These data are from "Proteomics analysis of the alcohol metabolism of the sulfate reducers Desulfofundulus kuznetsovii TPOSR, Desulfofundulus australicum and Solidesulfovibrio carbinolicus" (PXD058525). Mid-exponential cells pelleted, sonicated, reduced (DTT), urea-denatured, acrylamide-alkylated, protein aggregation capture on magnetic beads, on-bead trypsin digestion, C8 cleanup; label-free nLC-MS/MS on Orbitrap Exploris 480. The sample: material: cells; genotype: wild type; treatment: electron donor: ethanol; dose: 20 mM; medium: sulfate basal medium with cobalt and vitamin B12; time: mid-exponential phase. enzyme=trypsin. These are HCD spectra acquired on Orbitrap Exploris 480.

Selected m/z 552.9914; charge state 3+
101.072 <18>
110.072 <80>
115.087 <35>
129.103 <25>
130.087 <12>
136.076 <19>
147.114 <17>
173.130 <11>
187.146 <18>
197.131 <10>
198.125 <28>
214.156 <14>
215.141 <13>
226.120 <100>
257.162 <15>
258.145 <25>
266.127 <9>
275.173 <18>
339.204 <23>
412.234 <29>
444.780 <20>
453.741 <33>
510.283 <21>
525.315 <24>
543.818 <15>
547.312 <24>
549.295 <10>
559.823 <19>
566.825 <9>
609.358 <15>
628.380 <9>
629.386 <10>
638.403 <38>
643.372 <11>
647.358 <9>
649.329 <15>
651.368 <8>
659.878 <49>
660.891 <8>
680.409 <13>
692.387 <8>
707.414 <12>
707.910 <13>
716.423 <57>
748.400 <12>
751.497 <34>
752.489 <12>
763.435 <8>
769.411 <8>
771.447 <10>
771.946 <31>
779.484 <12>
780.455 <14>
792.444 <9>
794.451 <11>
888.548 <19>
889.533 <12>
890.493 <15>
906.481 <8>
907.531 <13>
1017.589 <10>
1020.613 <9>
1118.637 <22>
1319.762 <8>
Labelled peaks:
y(1)+ +K	147.11
y(2)+ +Q	275.17
y(3)+ +H	412.23
y(4)+ +L	525.32
y(5)+ +L	638.40
y(7)+ +HL	888.55
y(7)++	444.78
y(8)+ +E	1017.59
y(9)+ +T	1118.64
y(9)++	559.82
y(10)++ +V	609.36
y(11)++ +T	659.88
y(12)++ +I	716.42
y(13)++ +Q	780.46
b(2)+ +PQ	226.12
b(3)+ +I	339.20
b(7)+	769.41
b(8)+ +H	906.48
b(8)++	453.74
b(9)++ +L	510.28
b(10)++ +L	566.83
y(1)-H2O+	129.10
y(1)-NH3+	130.09
y(2)-H2O+	257.16
y(2)-NH3+	258.15
y(11)-NH3++	651.37
y(12)-H2O++	707.41
y(12)-NH3++	707.91
y(13)-H2O++	771.45
y(13)-NH3++	771.95
a(2)+	198.13
precursor-NH3+++	547.31
int(IT-CO)	187.15
int(IT-H2O)	197.13
int(IT)	215.14
int(HQ)	266.13
immonium Q	101.07
immonium H	110.07
Putative peptide: PQITVTEHLLLHQK 0.99
Modified residues: none | Formula: C75H125N21O21 | Theoretical neutral mass: 1655.9359 Da | Intensity explained: 73% | Protein match: Fructose-1,6-bisphosphatase class 1 (fbp, A0A4P6HQT0) | Position in protein: 2-15 | Precursor neutral mass: 1655.952 Da